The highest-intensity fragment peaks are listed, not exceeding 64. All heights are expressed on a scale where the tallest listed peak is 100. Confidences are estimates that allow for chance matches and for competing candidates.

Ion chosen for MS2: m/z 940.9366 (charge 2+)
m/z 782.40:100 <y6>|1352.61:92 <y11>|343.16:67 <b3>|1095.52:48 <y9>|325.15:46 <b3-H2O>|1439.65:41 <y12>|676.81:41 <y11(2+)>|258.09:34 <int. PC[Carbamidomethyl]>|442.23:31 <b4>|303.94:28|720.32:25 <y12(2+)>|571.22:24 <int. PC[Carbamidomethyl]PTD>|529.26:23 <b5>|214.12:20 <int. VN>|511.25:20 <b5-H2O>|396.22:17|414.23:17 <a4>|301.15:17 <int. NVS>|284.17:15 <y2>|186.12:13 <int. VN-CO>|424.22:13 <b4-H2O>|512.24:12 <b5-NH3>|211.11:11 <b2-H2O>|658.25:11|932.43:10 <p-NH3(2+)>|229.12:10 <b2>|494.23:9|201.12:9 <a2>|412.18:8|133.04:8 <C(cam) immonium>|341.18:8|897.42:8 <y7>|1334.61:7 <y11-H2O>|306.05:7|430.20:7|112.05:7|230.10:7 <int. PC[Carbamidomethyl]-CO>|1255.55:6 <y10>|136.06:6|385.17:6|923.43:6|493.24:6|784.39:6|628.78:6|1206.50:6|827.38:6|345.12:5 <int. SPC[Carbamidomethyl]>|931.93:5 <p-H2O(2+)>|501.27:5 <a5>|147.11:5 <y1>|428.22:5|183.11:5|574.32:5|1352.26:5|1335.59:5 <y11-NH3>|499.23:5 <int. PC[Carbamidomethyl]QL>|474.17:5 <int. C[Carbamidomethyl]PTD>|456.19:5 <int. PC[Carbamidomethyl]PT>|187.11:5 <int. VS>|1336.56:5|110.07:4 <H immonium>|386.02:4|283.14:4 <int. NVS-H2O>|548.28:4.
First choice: EVNVSPC[Carbamidomethyl]PTDPC[Carbamidomethyl]QLHK 99%
Chemical formula: C78H125N23O27S2 | Share of listed intensity explained: 82% | Bonds covered: 10 of 15 | Protein match: NPC intracellular cholesterol transporter 2 (Npc2, Q9Z0J0) | Residues: 36-51 | Taxon: Mus musculus | Residues whose order the peaks leave open: E1-V2, P8-T9, P11-L14

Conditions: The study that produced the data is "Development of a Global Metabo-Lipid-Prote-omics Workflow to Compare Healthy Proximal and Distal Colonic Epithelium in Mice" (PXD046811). Sampled organism(s): Mus musculus. Proximal and distal colonic epithelium of healthy wild-type mice were compared using a combined metabolomics, lipidomics and proteomics workflow. Each colon region was sampled from four mice in three biopsies each. The proteomics data are label-free. Digested with trypsin. MS instrument: Q Exactive HF-X | fragmentation: HCD.